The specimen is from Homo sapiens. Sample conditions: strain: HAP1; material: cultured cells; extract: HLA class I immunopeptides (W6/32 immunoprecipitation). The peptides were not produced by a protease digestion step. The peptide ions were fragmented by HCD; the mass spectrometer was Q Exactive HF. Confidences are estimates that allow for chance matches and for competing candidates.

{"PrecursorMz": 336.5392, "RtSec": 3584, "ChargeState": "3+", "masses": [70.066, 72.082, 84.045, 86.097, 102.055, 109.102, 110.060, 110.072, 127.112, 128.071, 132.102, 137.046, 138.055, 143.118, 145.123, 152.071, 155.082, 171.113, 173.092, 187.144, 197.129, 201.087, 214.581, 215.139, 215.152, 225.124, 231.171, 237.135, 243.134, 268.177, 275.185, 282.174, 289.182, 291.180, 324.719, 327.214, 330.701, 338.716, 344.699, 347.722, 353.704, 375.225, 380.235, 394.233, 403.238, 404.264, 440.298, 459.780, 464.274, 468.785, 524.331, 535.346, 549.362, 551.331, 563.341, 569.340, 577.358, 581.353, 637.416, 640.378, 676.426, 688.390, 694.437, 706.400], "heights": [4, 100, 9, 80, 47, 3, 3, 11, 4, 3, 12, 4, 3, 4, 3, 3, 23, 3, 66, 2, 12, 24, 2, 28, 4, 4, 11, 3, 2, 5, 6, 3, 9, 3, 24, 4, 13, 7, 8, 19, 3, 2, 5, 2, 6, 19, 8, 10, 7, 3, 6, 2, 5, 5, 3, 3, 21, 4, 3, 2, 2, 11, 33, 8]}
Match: AELGIRHVL (prob. 99%)
Molecular formula: C45H78N14O12
Mass error: +3.4 ppm
From protein: Ubiquitin-conjugating enzyme E2 S (UBE2S, Q16763)
Location: 105-113
Measured neutral mass: 1006.596 Da
Fragment matches: [(72.082, "imm. V"), (84.045, "imm. E-18"), (86.097, "imm. L/I"), (102.055, "imm. E"), (110.072, "imm. H"), (132.102, "y1"), (143.118, "int LG-28"), (171.113, "int LG"), (173.092, "a2"), (201.087, "b2"), (215.139, "int EL-28"), (225.124, "int EL-18"), (231.171, "y2"), (237.135, "int HV"), (243.134, "int EL"), (327.214, "int GIR"), (347.722, "y6^2+"), (404.264, "y7^2+"), (440.298, "int LGIR"), (459.780, "y8-18^2+"), (464.274, "int GIRH"), (468.785, "y8^2+"), (524.331, "y4"), (637.416, "y5"), (640.378, "b6"), (694.437, "y6")]